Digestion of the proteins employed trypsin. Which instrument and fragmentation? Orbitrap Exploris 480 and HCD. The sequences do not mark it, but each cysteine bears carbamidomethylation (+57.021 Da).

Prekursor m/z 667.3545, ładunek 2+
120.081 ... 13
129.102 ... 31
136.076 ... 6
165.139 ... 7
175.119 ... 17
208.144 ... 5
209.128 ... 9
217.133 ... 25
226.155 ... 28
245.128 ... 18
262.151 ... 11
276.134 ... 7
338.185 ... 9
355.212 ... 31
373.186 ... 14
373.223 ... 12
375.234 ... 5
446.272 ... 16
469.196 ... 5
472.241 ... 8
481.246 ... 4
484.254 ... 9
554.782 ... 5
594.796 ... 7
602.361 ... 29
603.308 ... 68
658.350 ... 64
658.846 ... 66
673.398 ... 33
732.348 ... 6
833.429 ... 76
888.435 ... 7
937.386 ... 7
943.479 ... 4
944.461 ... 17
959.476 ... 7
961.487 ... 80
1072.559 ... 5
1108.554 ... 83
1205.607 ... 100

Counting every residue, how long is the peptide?
Length: 12 residues.

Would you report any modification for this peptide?
None to report.

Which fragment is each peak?
175.119 [y1 +R] | 262.151 [y2 +S] | 375.234 [y3 +L] | 446.272 [y4 +A] | 602.361 [y6 +GV] | 673.398 [y7 +A] | 833.429 [y8 +C] | 961.487 [y9 +Q] | 481.246 [y9^2+] | 1108.554 [y10 +F] | 554.782 [y10^2+] | 1205.607 [y11 +P] | 603.308 [y11^2+] | 226.155 [b2 +KP] | 373.223 [b3 +F] | 732.348 [b6 +QCA] | 888.435 [b8 +GV] | 959.476 [b9 +A] | 1072.559 [b10 +L] | 245.128 [y2-NH3] | 943.479 [y9-H2O] | 944.461 [y9-NH3] | 472.241 [y9-H2O^2+] | 594.796 [y11-NH3^2+] | 208.144 [b2-H2O] | 209.128 [b2-NH3] | 355.212 [b3-H2O] | 484.254 [b4-NH3] | 658.350 [p-H2O^2+] | 658.846 [p-NH3^2+] | 276.134 [internal FQ] | 373.186 [internal PFQ] | 120.081 [imm(F)]

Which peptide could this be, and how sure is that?
KPFQCAGVALSR
Certainty: near certain

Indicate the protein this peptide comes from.
Glycinin G1 (GY1, P04776, Glycine max), residues 60 to 71; the same sequence is also encoded elsewhere (other genes: 2).

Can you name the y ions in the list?
y1, y2, y3, y4, y6, y7, y8, y9, y10 and y11.

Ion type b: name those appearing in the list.
b2, b3, b6, b8, b9 and b10.